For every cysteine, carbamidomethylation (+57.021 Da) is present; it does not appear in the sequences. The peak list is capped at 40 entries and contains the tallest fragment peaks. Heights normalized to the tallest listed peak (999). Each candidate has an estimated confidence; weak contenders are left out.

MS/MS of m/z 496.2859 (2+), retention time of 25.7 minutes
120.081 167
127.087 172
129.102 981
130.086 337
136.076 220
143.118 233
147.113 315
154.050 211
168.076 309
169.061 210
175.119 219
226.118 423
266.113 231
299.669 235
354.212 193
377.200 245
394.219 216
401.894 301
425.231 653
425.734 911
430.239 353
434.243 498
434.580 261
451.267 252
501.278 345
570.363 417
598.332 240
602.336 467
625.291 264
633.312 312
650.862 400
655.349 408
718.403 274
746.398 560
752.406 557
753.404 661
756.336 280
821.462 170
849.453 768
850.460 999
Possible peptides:
#1 GLNHPNIVK (99%)
Modifications: none; Chemical formula: C44H74N14O12; Error: -3.8 ppm; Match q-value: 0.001; From protein: MAP/microtubule affinity-regulating kinase 4 (MARK4, Q96L34); Protein's organism: Homo sapiens; Observed mass: 990.557 Da
Annotated peaks:
| m/z | ion |
|---|---|
| 129.102 | y1-H2O |
| 130.086 | y1-NH3 |
| 143.118 | a2 |
| 147.113 | y1 |
| 354.212 | y6^2 |
| 570.363 | y5 |
| 633.312 | b6 |
| 718.403 | a7 |
| 746.398 | b7 |
| 821.462 | y7 |

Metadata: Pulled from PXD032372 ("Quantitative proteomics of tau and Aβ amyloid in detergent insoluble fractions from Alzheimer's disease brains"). Organism(s): Homo sapiens. Recorded for this sample: material: frontal cortex; clinical group: Alzheimer's disease. The proteins had been digested by trypsin. Acquired on Orbitrap Eclipse with HCD.